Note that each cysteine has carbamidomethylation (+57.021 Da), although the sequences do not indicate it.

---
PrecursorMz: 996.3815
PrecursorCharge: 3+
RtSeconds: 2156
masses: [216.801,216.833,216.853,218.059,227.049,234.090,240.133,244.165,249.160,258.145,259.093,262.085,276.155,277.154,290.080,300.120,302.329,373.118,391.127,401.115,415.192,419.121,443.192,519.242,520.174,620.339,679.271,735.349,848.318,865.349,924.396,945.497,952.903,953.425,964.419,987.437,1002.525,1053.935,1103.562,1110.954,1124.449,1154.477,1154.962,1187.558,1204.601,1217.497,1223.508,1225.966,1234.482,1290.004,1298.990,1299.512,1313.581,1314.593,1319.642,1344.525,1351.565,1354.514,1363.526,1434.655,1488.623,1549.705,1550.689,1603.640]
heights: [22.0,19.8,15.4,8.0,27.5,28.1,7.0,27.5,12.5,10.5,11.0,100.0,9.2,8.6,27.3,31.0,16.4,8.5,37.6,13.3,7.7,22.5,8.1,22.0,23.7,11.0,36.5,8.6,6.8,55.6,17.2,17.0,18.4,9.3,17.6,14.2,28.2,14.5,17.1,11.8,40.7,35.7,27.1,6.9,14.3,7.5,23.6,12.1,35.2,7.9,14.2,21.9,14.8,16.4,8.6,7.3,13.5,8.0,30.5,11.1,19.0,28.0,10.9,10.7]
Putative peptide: TCEECSNDSGPFDHQVCVWCNEEK
Reliability: high, 99%
Modified residues: only the fixed ones | Formula: C120H175N35O47S4 | Theoretical neutral mass: 2986.1262 Da | Share of listed intensity explained: 57% | Residues whose order the peaks leave open: T1-C2, D8-S9, P11-D13, N21-E22, E23-K24
Fragment matches: 276.155 [y2 +EK]; 519.242 [y4 +NE]; 679.271 [y5 +C]; 865.349 [y6 +W]; 964.419 [y7 +V]; 1124.449 [y8 +C]; 1223.508 [y9 +V]; 1351.565 [y10 +Q]; 1488.623 [y11 +H]; 924.396 [y14^2 +PFD]; 952.903 [y15^2 +G]; 1053.935 [y17^2 +DS]; 1110.954 [y18^2 +N]; 1154.477 [y19^2 +S]; 1234.482 [y20^2 +C]; 1363.526 [y22^2 +EE]; 262.085 [b2 +TC]; 391.127 [b3 +E]; 520.174 [b4 +E]; 258.145 [y2-18]; 848.318 [y6-17]; 1290.004 [y21-18^2]; 1354.514 [y22-18^2]; 373.118 [b3-18]; 234.090 [a2]; 259.093 [int. EE]; 290.080 [int. CE]; 401.115 [int. CEE-18]; 419.121 [int. CEE]

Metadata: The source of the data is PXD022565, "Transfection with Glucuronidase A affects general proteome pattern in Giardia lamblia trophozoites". The sample under study is from Giardia duodenalis assemblage B. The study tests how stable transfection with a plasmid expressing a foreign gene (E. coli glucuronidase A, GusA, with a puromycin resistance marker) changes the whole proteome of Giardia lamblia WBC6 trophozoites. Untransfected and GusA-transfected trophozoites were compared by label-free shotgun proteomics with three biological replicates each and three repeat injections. The sample: strain: WBC6; material: trophozoites; genotype: wild type (untransfected); medium: modified TYI-S-33. Enzymatic digestion was performed using trypsin. Instrument: Q Exactive HF; fragmentation: HCD.